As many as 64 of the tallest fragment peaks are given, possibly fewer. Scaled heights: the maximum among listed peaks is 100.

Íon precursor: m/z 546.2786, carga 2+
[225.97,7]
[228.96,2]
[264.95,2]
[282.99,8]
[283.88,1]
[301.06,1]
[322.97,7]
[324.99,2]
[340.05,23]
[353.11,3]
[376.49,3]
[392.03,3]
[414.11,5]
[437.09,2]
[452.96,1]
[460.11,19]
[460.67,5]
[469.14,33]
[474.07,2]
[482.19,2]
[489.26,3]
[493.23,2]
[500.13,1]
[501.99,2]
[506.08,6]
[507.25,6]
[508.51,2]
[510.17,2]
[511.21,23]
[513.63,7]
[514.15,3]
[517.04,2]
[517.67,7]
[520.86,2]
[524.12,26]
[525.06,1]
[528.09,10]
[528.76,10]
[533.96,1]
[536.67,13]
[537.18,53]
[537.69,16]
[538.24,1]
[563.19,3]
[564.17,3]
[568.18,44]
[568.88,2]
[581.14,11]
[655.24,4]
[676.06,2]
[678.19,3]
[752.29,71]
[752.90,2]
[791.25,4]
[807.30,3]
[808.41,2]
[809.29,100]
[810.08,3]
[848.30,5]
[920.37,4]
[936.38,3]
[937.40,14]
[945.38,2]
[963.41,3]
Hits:
1) GPQGPPGPAGEK, probability 0.99
Mods: none
Formula: C47H74N14O16
Monoisotopic mass: 1090.5407 Da
Precursor mass error: +1.8 ppm
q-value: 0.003
Precursor neutral mass: 1090.543 Da
Cleavage: one end was not made by the enzyme
Stretches of unproven order: P6-E11
Labelled peaks: 655.24 (y7), 752.29 (y8), 809.29 (y9), 937.40 (y10), 469.14 (y10^2), 517.67 (y11^2), 282.99 (b3), 340.05 (b4), 945.38 (b11), 791.25 (y9-18), 920.37 (y10-17), 460.11 (y10-18^2), 322.97 (b4-17), 563.19 (a7), 537.18 (parent-18^2)

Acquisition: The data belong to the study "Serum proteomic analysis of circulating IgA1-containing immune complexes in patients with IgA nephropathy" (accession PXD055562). Sample: Homo sapiens. Recorded for this sample: material: blood serum; extract: monomeric IgA1 fraction. Proteins were proteolysed with trypsin. The instrument in this experiment was LTQ Orbitrap Velos. Fragments were measured at unit resolution, so match them within 0.5 m/z.